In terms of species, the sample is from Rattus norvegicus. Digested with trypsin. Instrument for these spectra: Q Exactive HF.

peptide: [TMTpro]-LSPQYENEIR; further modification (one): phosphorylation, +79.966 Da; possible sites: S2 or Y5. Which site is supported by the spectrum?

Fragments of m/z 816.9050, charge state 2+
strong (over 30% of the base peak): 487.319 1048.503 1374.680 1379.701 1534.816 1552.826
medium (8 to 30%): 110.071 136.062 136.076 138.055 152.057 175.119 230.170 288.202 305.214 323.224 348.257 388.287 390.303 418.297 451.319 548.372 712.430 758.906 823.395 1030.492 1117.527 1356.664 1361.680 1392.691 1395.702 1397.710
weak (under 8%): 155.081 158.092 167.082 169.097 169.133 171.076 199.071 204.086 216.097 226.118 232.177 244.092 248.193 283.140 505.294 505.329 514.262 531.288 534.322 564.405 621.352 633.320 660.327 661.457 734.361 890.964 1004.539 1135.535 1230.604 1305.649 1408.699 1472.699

Fits S2, not Y5: y6 at 823.395 and y8 at 1048.503. S2 carries the modification: [TMTpro]-LS[Phospho]PQYENEIR.

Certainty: 0.99
Peak labels:
y1	175.12
y2	288.20
y4	531.29
y5	660.33
y6	823.40
y8	1048.50
b1	418.30
y1-NH3	158.09
y4-NH3	514.26
y8-H2O	1030.49
y9-H3PO4	1117.53
b2-H3PO4	487.32
b4-H3PO4	712.43
b6-H3PO4	1004.54
a1	390.30
Imm-Y	136.08
cleaved tag	305.21